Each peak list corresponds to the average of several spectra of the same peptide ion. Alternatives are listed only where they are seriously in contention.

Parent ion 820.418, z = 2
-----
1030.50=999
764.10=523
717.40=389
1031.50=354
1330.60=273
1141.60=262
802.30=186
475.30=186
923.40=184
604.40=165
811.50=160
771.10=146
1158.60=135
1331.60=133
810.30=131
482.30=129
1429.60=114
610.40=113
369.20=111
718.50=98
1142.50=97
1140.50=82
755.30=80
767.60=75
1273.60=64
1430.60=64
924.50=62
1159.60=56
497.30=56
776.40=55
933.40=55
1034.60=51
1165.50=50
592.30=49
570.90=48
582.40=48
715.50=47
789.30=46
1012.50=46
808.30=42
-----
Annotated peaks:
* 475.30 = y4
* 604.40 = y5
* 717.40 = y6
* 933.40 = y8
* 1030.50 = y9
* 1158.60 = y10
* 1273.60 = y11
* 1330.60 = y12
* 1429.60 = y13
* 715.50 = y13++
* 764.10 = y14++
* 482.30 = b5
* 610.40 = b6
* 808.30 = b8
* 923.40 = b9
* 1165.50 = b11
* 1012.50 = y9-H2O
* 1140.50 = y10-H2O
* 1141.60 = y10-NH3
* 570.90 = y10-H2O++
* 592.30 = b6-H2O
* 582.40 = a6
* 811.50 = p-H2O++
* 718.50 = y6 iso1
* 924.50 = b9 iso1
* 1031.50 = y9 iso1
* 1142.50 = y10-NH3 iso1
* 1159.60 = y10 iso1
* 1331.60 = y12 iso1
* 1430.60 = y13 iso1
Proposed peptide: IPVGDQPTDIEAQTR - confident
PTMs: none
Share of listed intensity explained: 84%
Protein: Dynamin-related protein dnm1 (dnm1, Q09748)
Position in protein: 177-191
Protein's organism: Schizosaccharomyces pombe
Residues the ladder does not order: A12-R15

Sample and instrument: Derived from Schizosaccharomyces pombe. MS/MS fragmentation: CID. The fragment scans are low resolution (about ±0.5 m/z).